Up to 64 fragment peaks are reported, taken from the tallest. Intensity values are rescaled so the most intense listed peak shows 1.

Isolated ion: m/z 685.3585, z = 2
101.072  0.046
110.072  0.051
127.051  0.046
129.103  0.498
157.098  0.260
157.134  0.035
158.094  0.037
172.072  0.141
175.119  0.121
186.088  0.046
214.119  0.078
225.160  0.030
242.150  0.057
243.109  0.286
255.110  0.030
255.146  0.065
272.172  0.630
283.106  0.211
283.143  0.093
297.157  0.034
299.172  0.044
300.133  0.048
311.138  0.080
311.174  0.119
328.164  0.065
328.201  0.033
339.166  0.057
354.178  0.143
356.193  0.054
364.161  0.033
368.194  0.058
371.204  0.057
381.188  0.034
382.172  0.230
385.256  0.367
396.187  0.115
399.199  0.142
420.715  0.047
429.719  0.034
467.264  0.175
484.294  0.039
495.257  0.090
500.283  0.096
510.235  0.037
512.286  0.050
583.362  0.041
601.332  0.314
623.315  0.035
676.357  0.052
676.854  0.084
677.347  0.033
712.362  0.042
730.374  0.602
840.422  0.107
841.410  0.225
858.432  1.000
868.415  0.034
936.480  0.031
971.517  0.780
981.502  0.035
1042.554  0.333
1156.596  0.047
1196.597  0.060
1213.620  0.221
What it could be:
  GVGNALQETDIPR - 0.99
Formula: C57H96N18O21 | Share of listed intensity explained: 84% | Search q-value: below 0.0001 | Organism: Photorhabdus laumondii | Observed mass: 1368.702 Da
Annotated peaks:
101.072  0.046 Q immonium
110.072  0.051 unassigned
127.051  0.046 unassigned
129.103  0.498 a2
157.098  0.260 b2
157.134  0.035 unassigned
158.094  0.037 y1-NH3
172.072  0.141 GN internal
175.119  0.121 y1
186.088  0.046 NA internal
214.119  0.078 b3
225.160  0.030 unassigned
242.150  0.057 LQ internal
243.109  0.286 GNA internal
255.110  0.030 unassigned
255.146  0.065 y2-NH3
272.172  0.630 y2
283.106  0.211 unassigned
283.143  0.093 unassigned
297.157  0.034 unassigned
299.172  0.044 NAL internal
300.133  0.048 unassigned
311.138  0.080 b4-NH3
311.174  0.119 unassigned
328.164  0.065 b4
328.201  0.033 unassigned
339.166  0.057 unassigned
354.178  0.143 unassigned
356.193  0.054 GNAL internal
364.161  0.033 unassigned
368.194  0.058 unassigned
371.204  0.057 a5
381.188  0.034 b5-H2O
382.172  0.230 b5-NH3
385.256  0.367 y3
396.187  0.115 unassigned
399.199  0.142 b5
420.715  0.047 y7-H2O^2+
429.719  0.034 y7^2+
467.264  0.175 unassigned
484.294  0.039 a6
495.257  0.090 b6-NH3
500.283  0.096 y4
510.235  0.037 unassigned
512.286  0.050 b6
583.362  0.041 unassigned
601.332  0.314 y5
623.315  0.035 b7-NH3
676.357  0.052 p-H2O^2+
676.854  0.084 p-H2O^2+ isotope
677.347  0.033 p-H2O^2+ 2nd isotope
712.362  0.042 y6-H2O
730.374  0.602 y6
840.422  0.107 y7-H2O
841.410  0.225 y7-NH3
858.432  1.000 y7
868.415  0.034 unassigned
936.480  0.031 unassigned
971.517  0.780 y8
981.502  0.035 unassigned
1042.554  0.333 y9
1156.596  0.047 y10
1196.597  0.060 y11-NH3
1213.620  0.221 y11

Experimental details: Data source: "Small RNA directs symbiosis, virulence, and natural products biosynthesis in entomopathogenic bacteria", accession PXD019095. The sample derives from Photorhabdus laumondii. Proteolytic enzyme: trypsin. MS used: Q Exactive.